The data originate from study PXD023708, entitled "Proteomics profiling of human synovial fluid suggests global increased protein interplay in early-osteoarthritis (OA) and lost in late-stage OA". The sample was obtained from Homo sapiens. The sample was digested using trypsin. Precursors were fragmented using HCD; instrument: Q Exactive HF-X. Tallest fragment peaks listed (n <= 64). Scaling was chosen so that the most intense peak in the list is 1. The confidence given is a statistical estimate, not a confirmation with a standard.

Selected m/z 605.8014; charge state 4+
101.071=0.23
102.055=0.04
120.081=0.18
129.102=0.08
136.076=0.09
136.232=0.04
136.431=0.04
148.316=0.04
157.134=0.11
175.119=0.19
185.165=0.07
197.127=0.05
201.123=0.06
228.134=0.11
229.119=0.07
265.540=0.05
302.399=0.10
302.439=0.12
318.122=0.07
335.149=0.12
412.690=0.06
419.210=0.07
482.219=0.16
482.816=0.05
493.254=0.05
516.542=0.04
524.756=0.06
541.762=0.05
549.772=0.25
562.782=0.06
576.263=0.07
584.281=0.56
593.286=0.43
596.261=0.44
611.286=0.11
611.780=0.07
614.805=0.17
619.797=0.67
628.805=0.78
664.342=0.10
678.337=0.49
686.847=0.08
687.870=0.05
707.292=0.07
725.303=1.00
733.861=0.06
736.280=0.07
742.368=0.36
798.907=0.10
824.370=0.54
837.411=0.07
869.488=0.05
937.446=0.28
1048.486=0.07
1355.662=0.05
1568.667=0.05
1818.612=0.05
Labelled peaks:
725.303: y5
628.805: b11^2
619.797: b11-H2O^2
584.281: b10-H2O^2
824.370: y6
678.337: b12^2
596.261: y4
593.286: b10^2
742.368: b13^2
937.446: y7
549.772: b9^2
101.071: imm. Q
175.119: y1
120.081: imm. F
482.219: y3
335.149: y2
157.134: a2
228.134: internal-VQ
798.907: b14^2
837.411: b7
419.210: b7^2
229.119: internal-VE
318.122: y2-NH3
1048.486: y8-NH3
707.292: y5-H2O
733.861: b13-NH3^2
201.123: internal-LS
412.690: y6^2
1355.662: b12
102.055: imm. E
Sequence: ALSK(cam)HQDFNSAVQLVENFC(cam)R (prob. 0.35); or ALSKH(cam)QDFNSAVQLVENFC(cam)R (prob. 0.25); or (cam)-ALSKHQDFNSAVQLVENFC(cam)R (prob. 0.05); or none of these (prob. 0.35)
The fragments leave the site open.
Neutral mass: 2419.176 Da